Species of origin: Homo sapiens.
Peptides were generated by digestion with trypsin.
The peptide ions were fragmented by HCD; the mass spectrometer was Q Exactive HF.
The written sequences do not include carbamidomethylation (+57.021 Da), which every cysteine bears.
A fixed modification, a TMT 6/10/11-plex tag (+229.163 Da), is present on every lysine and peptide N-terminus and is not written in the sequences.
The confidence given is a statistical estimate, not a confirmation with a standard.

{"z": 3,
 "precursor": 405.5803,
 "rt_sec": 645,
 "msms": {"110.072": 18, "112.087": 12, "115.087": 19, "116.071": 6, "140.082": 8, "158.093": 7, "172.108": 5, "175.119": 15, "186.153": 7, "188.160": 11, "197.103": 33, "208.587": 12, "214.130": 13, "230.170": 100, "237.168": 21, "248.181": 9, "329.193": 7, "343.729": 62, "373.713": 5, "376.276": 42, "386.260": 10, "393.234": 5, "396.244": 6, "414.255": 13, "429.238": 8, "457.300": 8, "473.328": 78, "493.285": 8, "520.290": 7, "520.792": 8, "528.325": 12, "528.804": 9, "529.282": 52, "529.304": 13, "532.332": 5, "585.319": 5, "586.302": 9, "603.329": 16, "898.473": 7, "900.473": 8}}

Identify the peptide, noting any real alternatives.
PSDGRPK (confidence 98%)

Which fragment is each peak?
376.276: y1
473.328: y2
237.168: y2^2
343.729: y4^2
414.255: b2
529.282: b3
586.302: b4
396.244: b2-H2O
386.260: a2
214.130: int. GR
112.087: imm. R-NH3
230.170: cleaved tag

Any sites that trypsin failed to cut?
The peptide contains none.

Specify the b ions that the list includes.
b2, b3 and b4.

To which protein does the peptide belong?
NADH dehydrogenase [ubiquinone] flavoprotein 1, mitochondrial (NDUFV1, P49821), residues 105 to 111.